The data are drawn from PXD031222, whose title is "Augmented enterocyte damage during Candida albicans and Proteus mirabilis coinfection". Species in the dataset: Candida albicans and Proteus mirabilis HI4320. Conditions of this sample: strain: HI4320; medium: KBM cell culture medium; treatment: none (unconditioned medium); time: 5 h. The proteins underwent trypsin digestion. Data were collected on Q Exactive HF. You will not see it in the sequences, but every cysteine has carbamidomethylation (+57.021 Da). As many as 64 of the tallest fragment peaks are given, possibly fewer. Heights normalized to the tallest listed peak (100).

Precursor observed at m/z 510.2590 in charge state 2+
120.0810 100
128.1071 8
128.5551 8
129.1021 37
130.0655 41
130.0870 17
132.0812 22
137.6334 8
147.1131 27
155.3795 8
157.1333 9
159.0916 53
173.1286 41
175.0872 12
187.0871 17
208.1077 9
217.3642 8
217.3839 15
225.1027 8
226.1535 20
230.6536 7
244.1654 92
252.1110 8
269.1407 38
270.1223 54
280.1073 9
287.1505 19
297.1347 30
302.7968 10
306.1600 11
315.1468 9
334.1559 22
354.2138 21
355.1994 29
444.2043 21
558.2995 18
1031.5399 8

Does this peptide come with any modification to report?
No, there is none to report.

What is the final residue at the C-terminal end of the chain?
Lysine, i.e. K.

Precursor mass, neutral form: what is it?
The expression (m/z − 1.00728) × 2 evaluates to 1018.503 Da.

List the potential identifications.
1. QWFWQPK | fairly high, 95%

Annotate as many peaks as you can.
120.0810 -> imm F; 129.1021 -> y1-H2O; 130.0870 -> y1-NH3; 147.1131 -> y1; 159.0916 -> imm W; 226.1535 -> y2-H2O; 244.1654 -> y2; 287.1505 -> a2; 297.1347 -> b2-H2O; 306.1600 -> int. WF-CO; 315.1468 -> b2; 334.1559 -> int. WF; 354.2138 -> y3-H2O; 355.1994 -> y3-NH3; 444.2043 -> b3-H2O; 558.2995 -> y4